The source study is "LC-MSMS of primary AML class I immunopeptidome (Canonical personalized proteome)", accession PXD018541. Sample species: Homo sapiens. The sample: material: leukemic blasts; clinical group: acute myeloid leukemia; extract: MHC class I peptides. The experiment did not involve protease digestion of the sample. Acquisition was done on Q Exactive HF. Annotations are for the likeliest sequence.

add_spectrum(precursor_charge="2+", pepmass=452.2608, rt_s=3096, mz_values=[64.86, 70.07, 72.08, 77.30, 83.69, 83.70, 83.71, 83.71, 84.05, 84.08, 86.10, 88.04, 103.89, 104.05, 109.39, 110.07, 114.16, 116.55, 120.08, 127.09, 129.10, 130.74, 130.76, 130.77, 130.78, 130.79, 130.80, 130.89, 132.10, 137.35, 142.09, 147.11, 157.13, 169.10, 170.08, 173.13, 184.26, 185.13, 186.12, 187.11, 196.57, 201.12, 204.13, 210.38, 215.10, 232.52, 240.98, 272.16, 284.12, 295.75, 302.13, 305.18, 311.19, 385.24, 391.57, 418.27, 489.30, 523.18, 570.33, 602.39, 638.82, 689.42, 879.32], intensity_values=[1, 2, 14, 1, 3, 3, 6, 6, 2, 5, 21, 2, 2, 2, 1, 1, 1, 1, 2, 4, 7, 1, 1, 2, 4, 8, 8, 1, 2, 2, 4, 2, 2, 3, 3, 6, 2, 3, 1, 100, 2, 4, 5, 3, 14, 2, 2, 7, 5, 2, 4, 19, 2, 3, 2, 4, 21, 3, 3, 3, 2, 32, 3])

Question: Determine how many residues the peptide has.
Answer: Number of residues: 9.

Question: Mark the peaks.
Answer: y1 at 147.11 | y2 at 204.13 | y3 at 305.18 | y4 at 418.27 | y5 at 489.30 | y6 at 602.39 | y7 at 689.42 | b2 at 215.10 | b3 at 302.13 | y1-H2O at 129.10 | y2-H2O at 186.12 | y4-NH3++ at 201.12 | b3-H2O at 284.12 | a1 at 88.04 | a2 at 187.11 | internal IA-CO at 157.13 | internal IA at 185.13 | internal SIA at 272.16 | internal SIAL at 385.24 | imm(V) at 72.08 | imm(K-NH3) at 84.08 | imm(L/I) at 86.10

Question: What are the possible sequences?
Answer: DVSIALTGK 99%

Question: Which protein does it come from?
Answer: WD repeat- and FYVE domain-containing protein 4 (WDFY4, Q6ZS81), residues 3140 to 3148.

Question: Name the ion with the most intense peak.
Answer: The peak at m/z 187.11 comes from a2, that is, the first 2 residues (DV), charge 1+, minus CO.